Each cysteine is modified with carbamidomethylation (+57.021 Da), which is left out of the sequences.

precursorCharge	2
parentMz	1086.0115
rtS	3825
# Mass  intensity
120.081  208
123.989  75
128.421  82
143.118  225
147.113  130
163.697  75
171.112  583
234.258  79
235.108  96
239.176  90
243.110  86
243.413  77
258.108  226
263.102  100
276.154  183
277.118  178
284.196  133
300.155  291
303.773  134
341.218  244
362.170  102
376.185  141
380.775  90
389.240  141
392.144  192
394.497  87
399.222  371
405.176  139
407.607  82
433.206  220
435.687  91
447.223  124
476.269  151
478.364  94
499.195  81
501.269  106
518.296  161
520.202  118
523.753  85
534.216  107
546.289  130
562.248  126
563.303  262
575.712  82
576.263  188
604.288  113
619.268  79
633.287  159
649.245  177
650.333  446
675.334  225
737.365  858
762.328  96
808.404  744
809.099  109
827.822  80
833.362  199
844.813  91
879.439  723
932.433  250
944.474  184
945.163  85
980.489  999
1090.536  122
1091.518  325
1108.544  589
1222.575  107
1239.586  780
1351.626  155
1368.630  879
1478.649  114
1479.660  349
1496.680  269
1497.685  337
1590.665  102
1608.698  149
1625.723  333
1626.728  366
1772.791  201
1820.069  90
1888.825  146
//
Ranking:
#1 VALDFEQEMQTAASSSSLEK, 0.99
Chemical formula: C91H147N23O36S; Calculated monoisotopic mass: 2170.0100 Da; Precursor error: -0.7 ppm; Explained intensity: 74%; Bonds covered: 18 of 19; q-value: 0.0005; Observed mass: 2170.008 Da; Peptide ends: one end was not made by the enzyme; Residues the ladder does not order: V1-A2
Fragment ions:
  120.081 F immonium
  143.118 a(2)
  147.113 y(1)
  171.112 b(2)
  235.108 DF-CO internal
  258.108 EQ internal
  263.102 DF internal
  276.154 y(2)
  277.118 FE internal
  284.196 b(3)
  300.155 ALD internal
  376.185 LDF internal
  389.240 y(3)
  392.144 DFE internal
  399.222 b(4)
  405.176 FEQ internal
  447.223 ALDF internal
  476.269 y(4)
  518.296 a(5)
  520.202 DFEQ internal
  534.216 FEQE internal
  546.289 b(5)
  563.303 y(5)
  650.333 y(6)
  675.334 b(6)
  737.365 y(7)
  808.404 y(8)
  879.439 y(9)
  932.433 b(8)
  980.489 y(10)
  1090.536 y(11)-H2O
  1091.518 y(11)-NH3
  1108.544 y(11)
  1239.586 y(12)
  1368.630 y(13)
  1479.660 y(14)-NH3
  1496.680 y(14)
  1497.685 y(14) isotope
  1625.723 y(15)
  1626.728 y(15) isotope
  1772.791 y(16)

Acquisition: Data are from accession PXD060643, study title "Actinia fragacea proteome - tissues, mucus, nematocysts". Biological source: Actinia fragacea. Sample conditions: extract: SDT buffer protein extract, trypsin digest. Enzymatic digestion was performed using trypsin. Which instrument? Q Exactive HF.